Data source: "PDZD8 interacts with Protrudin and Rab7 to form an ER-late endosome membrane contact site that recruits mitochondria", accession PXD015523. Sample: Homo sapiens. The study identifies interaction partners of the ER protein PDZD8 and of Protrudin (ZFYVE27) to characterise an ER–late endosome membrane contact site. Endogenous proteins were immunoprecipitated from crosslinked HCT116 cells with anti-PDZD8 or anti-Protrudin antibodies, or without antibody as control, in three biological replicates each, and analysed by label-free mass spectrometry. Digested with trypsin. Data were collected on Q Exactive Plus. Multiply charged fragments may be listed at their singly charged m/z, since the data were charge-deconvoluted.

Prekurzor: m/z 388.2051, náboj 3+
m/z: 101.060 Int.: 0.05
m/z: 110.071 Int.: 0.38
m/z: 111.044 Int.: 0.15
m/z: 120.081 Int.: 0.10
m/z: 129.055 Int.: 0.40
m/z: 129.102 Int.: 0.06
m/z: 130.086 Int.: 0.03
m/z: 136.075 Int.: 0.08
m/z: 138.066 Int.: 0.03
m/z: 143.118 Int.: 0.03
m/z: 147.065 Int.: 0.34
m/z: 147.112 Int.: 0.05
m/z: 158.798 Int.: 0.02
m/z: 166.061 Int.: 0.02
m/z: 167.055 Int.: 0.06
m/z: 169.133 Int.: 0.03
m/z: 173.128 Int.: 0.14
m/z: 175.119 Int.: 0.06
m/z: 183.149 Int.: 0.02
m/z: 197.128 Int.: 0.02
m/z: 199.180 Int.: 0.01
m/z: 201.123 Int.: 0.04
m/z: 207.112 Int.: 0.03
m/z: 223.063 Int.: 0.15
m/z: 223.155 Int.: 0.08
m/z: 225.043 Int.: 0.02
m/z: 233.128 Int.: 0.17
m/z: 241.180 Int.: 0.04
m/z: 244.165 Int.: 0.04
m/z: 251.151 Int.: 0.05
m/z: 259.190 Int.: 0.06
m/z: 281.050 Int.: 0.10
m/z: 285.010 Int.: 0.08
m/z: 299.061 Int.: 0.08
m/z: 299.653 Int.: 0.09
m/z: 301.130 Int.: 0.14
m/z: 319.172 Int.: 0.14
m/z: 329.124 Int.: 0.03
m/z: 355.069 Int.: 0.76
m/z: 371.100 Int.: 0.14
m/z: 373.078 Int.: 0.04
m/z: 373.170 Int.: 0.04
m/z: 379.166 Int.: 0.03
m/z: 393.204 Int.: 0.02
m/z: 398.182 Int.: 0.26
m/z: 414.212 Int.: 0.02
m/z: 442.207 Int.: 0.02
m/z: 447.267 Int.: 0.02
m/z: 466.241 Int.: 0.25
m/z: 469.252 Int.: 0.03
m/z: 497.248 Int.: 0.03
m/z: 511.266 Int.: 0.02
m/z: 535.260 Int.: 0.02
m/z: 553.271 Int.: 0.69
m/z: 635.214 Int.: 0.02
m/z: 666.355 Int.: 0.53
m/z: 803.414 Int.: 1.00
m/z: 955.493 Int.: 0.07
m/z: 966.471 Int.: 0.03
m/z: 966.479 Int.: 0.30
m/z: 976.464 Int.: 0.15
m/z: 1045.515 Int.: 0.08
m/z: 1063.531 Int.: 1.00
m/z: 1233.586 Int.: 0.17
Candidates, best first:
1. VPYHISFGSR (almost certain, 99%)
Molecular formula: C54H79N15O14; Backbone bonds with an ion: 8 of 9; Taxon: Homo sapiens; Order taken from the database: G8-S9
Fragment annotation:
110.071 Imm-H
120.081 Imm-F
136.075 Imm-Y
169.133 a2
173.128 internal IS-CO
175.119 y1
197.128 b2
201.123 internal IS
223.155 internal HI-CO
251.151 internal HI
301.130 internal YH
319.172 y3
393.204 y7-H2O^2
398.182 internal PYH
414.212 internal YHI
466.241 y4
469.252 a4
497.248 b4
511.266 internal PYHI
535.260 y5-H2O
553.271 y5
666.355 y6
803.414 y7
966.479 y8
1045.515 y9-H2O
1063.531 y9